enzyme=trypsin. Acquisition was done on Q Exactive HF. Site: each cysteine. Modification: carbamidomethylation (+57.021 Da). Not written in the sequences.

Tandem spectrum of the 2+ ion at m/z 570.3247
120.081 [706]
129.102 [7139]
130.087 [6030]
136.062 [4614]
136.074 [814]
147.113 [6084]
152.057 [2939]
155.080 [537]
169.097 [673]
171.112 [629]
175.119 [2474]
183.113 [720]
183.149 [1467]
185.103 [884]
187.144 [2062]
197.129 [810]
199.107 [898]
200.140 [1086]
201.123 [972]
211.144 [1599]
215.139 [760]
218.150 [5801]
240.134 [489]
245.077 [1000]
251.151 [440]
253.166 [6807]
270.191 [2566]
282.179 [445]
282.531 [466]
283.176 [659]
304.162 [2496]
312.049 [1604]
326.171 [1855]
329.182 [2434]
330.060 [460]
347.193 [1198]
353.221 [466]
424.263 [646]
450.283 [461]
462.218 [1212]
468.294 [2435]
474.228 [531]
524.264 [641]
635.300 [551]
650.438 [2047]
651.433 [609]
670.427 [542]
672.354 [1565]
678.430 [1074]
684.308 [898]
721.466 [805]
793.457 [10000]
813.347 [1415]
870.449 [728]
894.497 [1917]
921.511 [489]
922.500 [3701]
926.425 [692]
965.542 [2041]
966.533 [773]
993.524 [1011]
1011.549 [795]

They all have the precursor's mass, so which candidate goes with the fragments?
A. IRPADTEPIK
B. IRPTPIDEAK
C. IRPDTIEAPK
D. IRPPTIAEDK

Candidate B, IRPTPIDEAK.

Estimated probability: 99%
Annotated peaks: 793.46 = b7 | 129.10 = y1-H2O | 253.17 = b2-NH3 | 147.11 = y1 | 130.09 = y1-NH3 | 218.15 = y2 | 922.50 = b8 | 270.19 = b2 | 468.29 = b4 | 329.18 = y3-H2O | 650.44 = a6 | 965.54 = a9 | 894.50 = a8 | 326.17 = internal-PID | 211.14 = internal-PI | 672.35 = y6 | 183.15 = internal-PI-CO | 462.22 = y4 | 347.19 = y3 | 200.14 = y2-H2O | 678.43 = b6 | 993.52 = b9 | 245.08 = internal-DE | 201.12 = y2-NH3 | 199.11 = internal-PT | 870.45 = y8 | 283.18 = b5^2 | 171.11 = internal-PT-CO | 450.28 = b4-H2O